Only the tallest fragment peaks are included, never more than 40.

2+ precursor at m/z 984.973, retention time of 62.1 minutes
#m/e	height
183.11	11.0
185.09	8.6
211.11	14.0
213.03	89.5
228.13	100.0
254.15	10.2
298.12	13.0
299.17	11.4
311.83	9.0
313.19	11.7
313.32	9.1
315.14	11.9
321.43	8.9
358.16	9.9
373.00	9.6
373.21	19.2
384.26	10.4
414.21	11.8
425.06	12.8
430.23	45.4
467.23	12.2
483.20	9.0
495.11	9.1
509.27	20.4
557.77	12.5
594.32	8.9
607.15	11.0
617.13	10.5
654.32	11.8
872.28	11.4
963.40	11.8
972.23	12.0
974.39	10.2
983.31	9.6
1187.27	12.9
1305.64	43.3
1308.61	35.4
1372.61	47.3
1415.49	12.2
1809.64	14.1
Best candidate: VGAALNAPDM(ox)ATFYTPDAK - toss-up, 60%; else anything else - toss-up, 40%
Precursor neutral mass: 1967.931 Da
Ions assigned: 228.13 [b_3+]; 299.17 [b_4+]; 313.19 [int(GAAL)]; 430.23 [y_4+]; 509.27 [b_6-NH3+]; 1308.61 [y_12-CH4SO+]; 1372.61 [y_12+]

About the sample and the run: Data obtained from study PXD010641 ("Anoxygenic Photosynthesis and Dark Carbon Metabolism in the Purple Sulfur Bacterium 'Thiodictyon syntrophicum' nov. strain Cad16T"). The origin of the sample is Candidatus Thiodictyon syntrophicum str. Cad16. Experimental condition: strain: Cad16T; genome: GCA_002813775.1; material: cells from in situ dialysis bag culture; medium: autotrophic Pfennig's medium II; setting: Lake Cadagno chemocline, in situ. Peptides were generated by digestion with trypsin. Spectra from Q Exactive, fragmentation method HCD.